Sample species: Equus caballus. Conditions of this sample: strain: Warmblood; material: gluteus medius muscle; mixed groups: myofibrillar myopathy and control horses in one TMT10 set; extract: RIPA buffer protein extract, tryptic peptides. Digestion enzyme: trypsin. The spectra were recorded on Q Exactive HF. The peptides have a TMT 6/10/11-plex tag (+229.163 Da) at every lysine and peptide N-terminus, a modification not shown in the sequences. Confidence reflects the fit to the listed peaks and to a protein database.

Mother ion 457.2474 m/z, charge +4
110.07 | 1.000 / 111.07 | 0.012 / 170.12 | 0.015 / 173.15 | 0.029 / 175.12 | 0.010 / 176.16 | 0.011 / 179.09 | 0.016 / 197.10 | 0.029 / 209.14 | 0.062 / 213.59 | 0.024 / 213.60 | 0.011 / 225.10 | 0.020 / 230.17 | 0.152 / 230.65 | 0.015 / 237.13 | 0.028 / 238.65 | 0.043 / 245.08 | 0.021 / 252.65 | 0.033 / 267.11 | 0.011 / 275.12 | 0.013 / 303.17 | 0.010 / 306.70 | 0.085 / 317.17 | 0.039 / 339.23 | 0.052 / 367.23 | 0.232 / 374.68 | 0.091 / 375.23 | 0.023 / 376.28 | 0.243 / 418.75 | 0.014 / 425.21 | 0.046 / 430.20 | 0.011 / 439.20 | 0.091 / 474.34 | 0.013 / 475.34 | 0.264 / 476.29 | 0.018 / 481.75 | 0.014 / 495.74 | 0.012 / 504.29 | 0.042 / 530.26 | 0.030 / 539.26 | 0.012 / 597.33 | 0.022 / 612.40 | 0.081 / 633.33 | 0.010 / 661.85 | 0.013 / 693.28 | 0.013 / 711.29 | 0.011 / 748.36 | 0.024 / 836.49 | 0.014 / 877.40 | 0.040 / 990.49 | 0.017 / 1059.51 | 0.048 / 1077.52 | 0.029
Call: HHEDEISHHVK, high, 99%
Theoretical neutral mass: 1824.9637 Da
Error: -1.7 ppm
Intensity explained: 91%
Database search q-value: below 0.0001
Species: Equus caballus
Precursor neutral mass: 1824.960 Da
Residues whose order the peaks leave open: none
Explained peaks:
  110.07 imm(H)
  197.10 int. SH-28
  209.14 int. HV-28
  225.10 int. SH
  230.17 cleaved tag
  237.13 int. HV
  245.08 int. ED
  252.65 b2^2
  267.11 int. HE
  275.12 int. HH
  306.70 y3^2
  317.17 b3^2
  339.23 a1
  367.23 b1
  374.68 b4^2
  375.23 y4^2
  376.28 y1
  418.75 y5^2
  430.20 b5-18^2
  439.20 b5^2
  475.34 y2
  476.29 a2
  495.74 b6^2
  504.29 b2
  530.26 b7-18^2
  539.26 b7^2
  597.33 y8^2
  612.40 y3
  633.33 b3
  661.85 y9^2
  748.36 b4
  836.49 y5
  877.40 b5
  990.49 b6
  1059.51 b7-18
  1077.52 b7